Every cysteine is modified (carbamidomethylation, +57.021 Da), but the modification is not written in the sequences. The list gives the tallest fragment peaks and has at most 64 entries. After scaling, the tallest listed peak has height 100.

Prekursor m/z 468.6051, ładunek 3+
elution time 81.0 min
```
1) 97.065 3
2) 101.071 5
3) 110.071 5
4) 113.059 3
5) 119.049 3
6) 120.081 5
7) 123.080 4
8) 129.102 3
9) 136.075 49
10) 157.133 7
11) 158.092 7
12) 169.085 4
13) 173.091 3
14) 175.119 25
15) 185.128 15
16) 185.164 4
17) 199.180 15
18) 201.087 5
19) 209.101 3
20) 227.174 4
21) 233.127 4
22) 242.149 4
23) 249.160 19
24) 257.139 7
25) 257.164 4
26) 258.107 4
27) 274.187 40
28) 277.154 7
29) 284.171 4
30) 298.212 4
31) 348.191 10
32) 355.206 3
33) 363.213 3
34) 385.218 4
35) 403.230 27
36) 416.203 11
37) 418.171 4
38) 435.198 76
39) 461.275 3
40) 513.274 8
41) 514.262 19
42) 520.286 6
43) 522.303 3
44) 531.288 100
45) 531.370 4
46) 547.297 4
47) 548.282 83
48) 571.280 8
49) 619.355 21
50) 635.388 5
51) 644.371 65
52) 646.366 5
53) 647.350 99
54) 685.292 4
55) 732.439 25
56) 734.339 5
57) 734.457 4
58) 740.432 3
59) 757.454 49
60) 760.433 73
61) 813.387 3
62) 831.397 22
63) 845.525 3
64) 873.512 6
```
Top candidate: RYDIVLIQEVR - 0.99
Modified residues: none | Molecular formula: C63H106N18O18 | Calculated monoisotopic mass: 1402.7932 Da | Precursor mass error: +0.2 ppm | Intensity explained: 80% | Bonds covered: 8 of 10 | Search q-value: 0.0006
Matched peaks: 531.288 [y4] | 647.350 [b5] | 548.282 [b4] | 435.198 [b3] | 760.433 [b6] | 644.371 [y5] | 136.075 [Y immonium] | 757.454 [y6] | 274.187 [y2] | 403.230 [y3] | 175.119 [y1] | 732.439 [a6] | 619.355 [a5] | 514.262 [y4-NH3] | 199.180 [internal LI-CO] | 513.274 [y4-H2O] | 158.092 [y1-NH3] | 257.139 [y4-H2O^2] | 520.286 [a4] | 873.512 [b7] | 101.071 [Q immonium] | 258.107 [internal QE] | 242.149 [internal IQ] | 227.174 [internal LI] | 385.218 [y3-H2O] | 418.171 [b3-NH3] | 845.525 [a7] | 740.432 [y6-NH3]

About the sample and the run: The sample: organism: bacterioplankton community (unclassified bacteria); material: seawater, 0.2-3 µm filter fraction (free-living bacteria); setting: coastal North Sea, 1 m depth, spring phytoplankton bloom; time: sampling day 7; time of day: 9 pm (late); fraction: gel slice 20. Digestion protease: trypsin. The spectra come from Q Exactive, and fragmentation was by HCD.